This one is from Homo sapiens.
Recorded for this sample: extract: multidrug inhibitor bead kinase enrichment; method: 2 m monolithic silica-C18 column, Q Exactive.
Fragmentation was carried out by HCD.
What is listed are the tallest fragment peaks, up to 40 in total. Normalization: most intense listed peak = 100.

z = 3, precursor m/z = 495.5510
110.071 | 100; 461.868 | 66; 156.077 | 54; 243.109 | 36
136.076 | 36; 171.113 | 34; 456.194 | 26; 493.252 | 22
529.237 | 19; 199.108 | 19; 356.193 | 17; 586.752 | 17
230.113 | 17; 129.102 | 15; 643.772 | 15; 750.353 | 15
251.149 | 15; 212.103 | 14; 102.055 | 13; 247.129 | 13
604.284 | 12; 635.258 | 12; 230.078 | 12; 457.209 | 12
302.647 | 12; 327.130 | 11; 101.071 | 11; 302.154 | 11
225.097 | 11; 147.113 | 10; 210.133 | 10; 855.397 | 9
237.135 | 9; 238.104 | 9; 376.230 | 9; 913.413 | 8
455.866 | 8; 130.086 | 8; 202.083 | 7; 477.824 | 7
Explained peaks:
156.08,y1
243.11,y2
356.19,y3
493.25,y4
247.13,y4(2+)
750.35,y6
913.41,y7
457.21,y7(2+)
529.24,y9(2+)
586.75,y10(2+)
643.77,y11(2+)
461.87,y12(3+)
199.11,b2
225.10,y2-H2O
604.28,y5-NH3
302.15,y5-H2O(2+)
302.65,y5-NH3(2+)
635.26,y11-NH3(2+)
171.11,a2
202.08,internal ND-CO
212.10,internal PN
230.08,internal ND
251.15,internal HI
327.13,internal PND
101.07,imm. Q
102.06,imm. E
110.07,imm. H
136.08,imm. Y
Best match: TPNDGSYEQHISH - 99%
Mods: none; Error: -1.1 ppm; Bond coverage: 10 of 12; From protein: C2 domain-containing protein 5 (C2CD5, Q86YS7); Organism: Homo sapiens; Observed mass: 1483.631 Da